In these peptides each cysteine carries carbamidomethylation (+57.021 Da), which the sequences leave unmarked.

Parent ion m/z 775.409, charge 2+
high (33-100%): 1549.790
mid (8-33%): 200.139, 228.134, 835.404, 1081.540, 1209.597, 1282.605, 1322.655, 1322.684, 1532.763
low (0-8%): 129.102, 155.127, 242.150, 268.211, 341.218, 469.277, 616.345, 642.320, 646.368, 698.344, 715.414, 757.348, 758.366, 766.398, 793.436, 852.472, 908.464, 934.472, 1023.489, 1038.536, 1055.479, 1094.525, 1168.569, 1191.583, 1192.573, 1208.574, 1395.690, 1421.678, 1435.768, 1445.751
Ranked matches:
1. NIIQFVHGEEDLK[Label:13C(6)15N(2)] | almost certain
Intensity explained: 44%
Cleavages seen: 10 of 12
Species: Homo sapiens
Order not fixed by the main ion series: G8-E9, E10-D11
Marked peaks:
155.127 y1
200.139 a2
228.134 b2
242.150 int. IQ
268.211 y2
341.218 b3
469.277 b4
616.345 b5
698.344 y6
715.414 b6
766.398 parent-H2O++
835.404 y7
852.472 b7
934.472 y8
1038.536 b9
1081.540 y9
1191.583 y10-H2O
1192.573 y10-NH3
1209.597 y10
1282.605 b11
1322.684 y11
1395.690 b12
1435.768 y12

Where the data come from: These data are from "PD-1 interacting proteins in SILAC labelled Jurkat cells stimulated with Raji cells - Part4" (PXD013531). Material from Homo sapiens was analysed. The sample: strain: Jurkat T cells with heavy-labelled Raji B cells; material: PD-1-OST affinity-purified complexes from cell lysate; extract: Strep-Tactin affinity purification. Digestion protease: trypsin. The instrument was Orbitrap Fusion Lumos. Fragment peaks have been charge-reduced to 1+ wherever their charge could be determined.